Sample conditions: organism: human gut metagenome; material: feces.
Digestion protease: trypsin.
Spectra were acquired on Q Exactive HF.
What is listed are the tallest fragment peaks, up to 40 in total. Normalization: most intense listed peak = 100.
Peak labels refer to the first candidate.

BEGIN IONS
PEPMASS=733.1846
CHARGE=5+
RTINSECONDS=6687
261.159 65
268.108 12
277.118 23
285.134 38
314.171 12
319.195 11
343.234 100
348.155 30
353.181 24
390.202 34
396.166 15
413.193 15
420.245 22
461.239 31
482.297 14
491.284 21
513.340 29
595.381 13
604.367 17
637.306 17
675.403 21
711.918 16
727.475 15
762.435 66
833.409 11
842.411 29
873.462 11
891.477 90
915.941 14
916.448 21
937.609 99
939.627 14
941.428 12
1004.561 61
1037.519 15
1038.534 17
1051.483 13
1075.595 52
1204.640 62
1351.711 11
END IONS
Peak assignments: 343.23 y3, 353.18 b3-H2O, 413.19 internal QFH, 482.30 internal PITIG, 513.34 y5, 595.38 internal PITIGI, 637.31 b5-H2O, 711.92 y13++, 727.48 y7, 842.41 b15-H2O++, 915.94 b16-H2O++, 916.45 b16-H2O++ iso1, 937.61 y9, 1051.48 b9-H2O, 1204.64 y21-NH3++
Best match: EIQFHPTTDAPLHVDFYEVNDQKPITIGIPVK
Conf.: low